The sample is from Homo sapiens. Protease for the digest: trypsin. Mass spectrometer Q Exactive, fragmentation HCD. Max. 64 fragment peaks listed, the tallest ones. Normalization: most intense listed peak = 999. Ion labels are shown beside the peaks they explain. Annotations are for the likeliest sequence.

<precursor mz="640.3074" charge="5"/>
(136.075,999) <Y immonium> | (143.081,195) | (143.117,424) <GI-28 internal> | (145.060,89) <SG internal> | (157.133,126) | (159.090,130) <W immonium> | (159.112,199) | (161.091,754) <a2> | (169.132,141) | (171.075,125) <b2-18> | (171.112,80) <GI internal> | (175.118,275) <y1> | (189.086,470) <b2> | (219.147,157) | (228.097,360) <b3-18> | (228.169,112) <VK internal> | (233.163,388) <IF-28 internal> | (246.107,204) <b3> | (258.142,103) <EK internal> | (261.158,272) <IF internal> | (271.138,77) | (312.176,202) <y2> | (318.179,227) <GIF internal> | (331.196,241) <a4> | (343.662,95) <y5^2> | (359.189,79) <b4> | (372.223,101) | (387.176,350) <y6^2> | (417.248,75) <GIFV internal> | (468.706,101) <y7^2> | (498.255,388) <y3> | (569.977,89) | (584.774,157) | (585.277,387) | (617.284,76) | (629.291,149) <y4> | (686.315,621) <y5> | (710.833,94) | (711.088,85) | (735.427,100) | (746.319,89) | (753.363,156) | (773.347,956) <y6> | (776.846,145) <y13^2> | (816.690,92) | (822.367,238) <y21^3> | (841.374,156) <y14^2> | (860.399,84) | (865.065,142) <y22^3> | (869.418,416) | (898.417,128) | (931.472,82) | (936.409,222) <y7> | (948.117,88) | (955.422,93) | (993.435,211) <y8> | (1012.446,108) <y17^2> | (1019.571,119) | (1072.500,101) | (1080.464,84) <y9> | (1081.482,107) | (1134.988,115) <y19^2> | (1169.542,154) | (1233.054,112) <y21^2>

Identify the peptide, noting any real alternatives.
TSGIFVKPVNMDNLEKETNSGYSGMWHR
Est. probability: 0.99

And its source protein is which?
Exostosin-like 2 (EXTL2, Q9UBQ6), residues 259 to 286.

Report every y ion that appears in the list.
y1, y2, y3, y4, y5, y6, y7, y8, y9, y13, y14, y17, y19, y21 and y22.

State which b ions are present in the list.
b2, b3 and b4.